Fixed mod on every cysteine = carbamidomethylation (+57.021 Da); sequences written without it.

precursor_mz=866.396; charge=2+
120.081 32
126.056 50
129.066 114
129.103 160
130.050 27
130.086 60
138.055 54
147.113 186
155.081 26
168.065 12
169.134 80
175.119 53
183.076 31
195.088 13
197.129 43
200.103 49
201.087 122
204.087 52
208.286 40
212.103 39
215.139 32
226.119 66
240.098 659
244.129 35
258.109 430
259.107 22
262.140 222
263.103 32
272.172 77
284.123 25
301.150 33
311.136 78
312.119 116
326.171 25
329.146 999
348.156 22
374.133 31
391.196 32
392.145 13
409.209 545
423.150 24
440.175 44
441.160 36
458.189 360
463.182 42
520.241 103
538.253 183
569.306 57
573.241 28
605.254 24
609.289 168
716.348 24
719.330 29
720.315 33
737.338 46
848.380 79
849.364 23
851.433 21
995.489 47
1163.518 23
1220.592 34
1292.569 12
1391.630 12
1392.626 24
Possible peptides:
1. GAGDPGGPGAGSGPGAPAEPR (confidence 90%)
Modified residues: none
Molecular formula: C71H110N24O27
Monoisotopic mass: 1730.7972 Da
Intensity explained: 7%
Bonds covered: 8 of 20
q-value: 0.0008
Source protein: Multiple EGF like domains 8 (MEGF8, A0ABI7X8Q2)
Species: Felis catus
Neutral mass: 1730.777 Da
Peak annotations:
b2: 129.066
y1: 175.119
y2: 272.172
y5: 569.306
y17++: 716.348
y9: 851.433
y11: 995.489
b16: 1163.518
y14: 1220.592

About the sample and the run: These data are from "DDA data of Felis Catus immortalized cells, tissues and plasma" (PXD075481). This sample is of Felis catus origin. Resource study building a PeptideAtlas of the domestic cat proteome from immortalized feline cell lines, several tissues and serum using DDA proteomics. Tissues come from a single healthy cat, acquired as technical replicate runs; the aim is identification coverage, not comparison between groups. Recorded for this sample: material: brain tissue; health: healthy. Proteolytic enzyme: trypsin. Fragmentation: HCD; instrument: Q Exactive HF.